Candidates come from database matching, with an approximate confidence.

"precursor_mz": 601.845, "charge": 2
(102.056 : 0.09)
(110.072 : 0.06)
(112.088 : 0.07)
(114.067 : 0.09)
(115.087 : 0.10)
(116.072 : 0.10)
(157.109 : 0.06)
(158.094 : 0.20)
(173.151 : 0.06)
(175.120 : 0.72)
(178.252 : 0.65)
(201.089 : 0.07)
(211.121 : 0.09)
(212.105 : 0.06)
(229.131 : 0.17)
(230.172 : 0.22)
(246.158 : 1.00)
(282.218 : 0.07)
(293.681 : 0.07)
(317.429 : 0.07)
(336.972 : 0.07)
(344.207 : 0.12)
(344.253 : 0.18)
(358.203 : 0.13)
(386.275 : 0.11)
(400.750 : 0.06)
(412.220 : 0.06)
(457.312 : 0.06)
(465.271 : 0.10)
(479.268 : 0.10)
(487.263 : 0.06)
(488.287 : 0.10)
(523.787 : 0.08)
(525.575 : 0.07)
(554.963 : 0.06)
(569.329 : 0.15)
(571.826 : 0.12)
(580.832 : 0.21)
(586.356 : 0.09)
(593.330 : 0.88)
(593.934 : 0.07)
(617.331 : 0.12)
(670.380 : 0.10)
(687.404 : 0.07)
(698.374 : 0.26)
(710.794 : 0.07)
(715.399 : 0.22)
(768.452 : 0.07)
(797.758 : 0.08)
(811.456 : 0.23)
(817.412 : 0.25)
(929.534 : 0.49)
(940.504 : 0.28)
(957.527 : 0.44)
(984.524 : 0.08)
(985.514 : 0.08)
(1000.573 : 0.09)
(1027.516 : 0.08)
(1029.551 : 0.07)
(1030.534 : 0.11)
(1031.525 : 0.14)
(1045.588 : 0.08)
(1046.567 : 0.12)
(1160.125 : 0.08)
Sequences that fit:
#1 (tmt)-RAEELEAR [98%]
Molecular formula: C47[13C]4H88N15[15N]O17
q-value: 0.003
Species: Desulfitobacterium hafniense
Observed mass: 1201.675 Da
Order not fixed by the main ion series: L5-E6
Ions assigned:
(102.056 : 0.09) "immonium E"
(110.072 : 0.06) "?"
(112.088 : 0.07) "immonium R-NH3"
(114.067 : 0.09) "?"
(115.087 : 0.10) "?"
(116.072 : 0.10) "?"
(157.109 : 0.06) "y1-H2O"
(158.094 : 0.20) "y1-NH3"
(173.151 : 0.06) "?"
(175.120 : 0.72) "y1"
(178.252 : 0.65) "?"
(201.089 : 0.07) "internal AE"
(211.121 : 0.09) "?"
(212.105 : 0.06) "?"
(229.131 : 0.17) "y2-NH3"
(230.172 : 0.22) "intact tag"
(246.158 : 1.00) "y2"
(282.218 : 0.07) "?"
(293.681 : 0.07) "?"
(317.429 : 0.07) "?"
(336.972 : 0.07) "?"
(344.207 : 0.12) "?"
(344.253 : 0.18) "?"
(358.203 : 0.13) "b4²⁺"
(386.275 : 0.11) "b1"
(400.750 : 0.06) "?"
(412.220 : 0.06) "?"
(457.312 : 0.06) "b2"
(465.271 : 0.10) "?"
(479.268 : 0.10) "b6²⁺"
(487.263 : 0.06) "?"
(488.287 : 0.10) "y4"
(523.787 : 0.08) "?"
(525.575 : 0.07) "?"
(554.963 : 0.06) "?"
(569.329 : 0.15) "b3-NH3"
(571.826 : 0.12) "?"
(580.832 : 0.21) "?"
(586.356 : 0.09) "b3"
(593.330 : 0.88) "prec-NH3²⁺"
(593.934 : 0.07) "?"
(617.331 : 0.12) "y5"
(670.380 : 0.10) "?"
(687.404 : 0.07) "a4"
(698.374 : 0.26) "b4-NH3"
(710.794 : 0.07) "?"
(715.399 : 0.22) "b4"
(768.452 : 0.07) "?"
(797.758 : 0.08) "?"
(811.456 : 0.23) "b5-NH3"
(817.412 : 0.25) "y7"
(929.534 : 0.49) "a6"
(940.504 : 0.28) "b6-NH3"
(957.527 : 0.44) "b6"
(984.524 : 0.08) "?"
(985.514 : 0.08) "?"
(1000.573 : 0.09) "?"
(1027.516 : 0.08) "?"
(1029.551 : 0.07) "?"
(1030.534 : 0.11) "?"
(1031.525 : 0.14) "?"
(1045.588 : 0.08) "?"
(1046.567 : 0.12) "?"
(1160.125 : 0.08) "?"

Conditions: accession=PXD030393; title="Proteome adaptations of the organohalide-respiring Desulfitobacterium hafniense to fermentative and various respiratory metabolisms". The analysed material came from Desulfitobacterium hafniense DCB-2. Recorded for this sample: strain: DCB-2; material: cells; extract: OFF-Gel peptide fraction; fraction: 02. The enzyme used for digestion was trypsin. Which instrument and fragmentation? Orbitrap Fusion Lumos and HCD.